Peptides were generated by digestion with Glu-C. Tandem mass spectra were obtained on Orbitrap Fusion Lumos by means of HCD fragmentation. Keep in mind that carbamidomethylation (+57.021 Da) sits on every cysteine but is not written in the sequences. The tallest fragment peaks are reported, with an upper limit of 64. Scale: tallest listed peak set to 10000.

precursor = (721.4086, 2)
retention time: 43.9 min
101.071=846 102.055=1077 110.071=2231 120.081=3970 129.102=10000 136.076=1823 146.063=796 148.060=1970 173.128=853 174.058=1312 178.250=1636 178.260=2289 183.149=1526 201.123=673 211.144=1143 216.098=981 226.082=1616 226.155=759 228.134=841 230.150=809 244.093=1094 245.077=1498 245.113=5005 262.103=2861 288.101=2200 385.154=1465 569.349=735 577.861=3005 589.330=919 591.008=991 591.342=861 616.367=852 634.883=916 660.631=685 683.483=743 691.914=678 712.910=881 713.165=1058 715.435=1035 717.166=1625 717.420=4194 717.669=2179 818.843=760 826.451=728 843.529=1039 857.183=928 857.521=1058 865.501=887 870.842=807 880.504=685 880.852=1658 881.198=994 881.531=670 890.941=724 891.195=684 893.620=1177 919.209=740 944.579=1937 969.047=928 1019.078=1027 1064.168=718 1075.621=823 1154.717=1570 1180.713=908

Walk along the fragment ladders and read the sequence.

Neutral mass 1440.803 Da (precursor m/z 721.4086, 2+).

y series, C-terminal end first, starting from the mass of water plus a proton (19.018):
y1 148.060: +129.042 = E
y2 262.103: +114.043 = N
y 616.367: +354.264 = a gap, left open
y 715.435: +99.068 = V
y 843.529: +128.094 = K
y 944.579: +101.050 = T
y 1154.717: +210.138 = a mass that would fit L/I + P
Taking the last y ion from MH+ leaves 287.09 = a gap, left open

b-ion ladder, read starting at the N-terminus, from a single proton (1.007):
b1 174.058: +173.051 = M with the terminal +42.01
b2 288.101: +114.043 = N
b3 385.154: +97.053 = P
b 826.451: +441.297 = a gap, left open
b 1180.713: +354.262 = a gap, left open
Gap between the last b ion and the whole peptide (MH+, less water): 243.09 = a mass that would fit D + Q, or E + N, or G + W

Joining the ladders at b 385.154 and y 944.579: 113.08 = L/I

What the steps support is [Acetyl]-MNPLTKV[354.262 Da]NE; they leave the rest open. L = Leu or Ile.

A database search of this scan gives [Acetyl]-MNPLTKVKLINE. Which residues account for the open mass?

- KLI: calculated 354.263, observed 354.262
Peptide mass: 1440.801 Da (calculated).

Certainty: high, 99%
Labelled peaks: [(102.055, "immonium E"), (146.063, "a(1)"), (148.060, "y(1)"), (174.058, "b(1)"), (244.093, "y(2)-H2O"), (245.077, "y(2)-NH3"), (262.103, "y(2)"), (288.101, "b(2)"), (385.154, "b(3)"), (569.349, "y(10)-NH3²⁺"), (577.861, "y(10)²⁺"), (616.367, "y(5)"), (634.883, "y(11)²⁺"), (715.435, "y(6)"), (826.451, "b(7)"), (843.529, "y(7)"), (944.579, "y(8)"), (1154.717, "y(10)"), (1180.713, "b(10)")]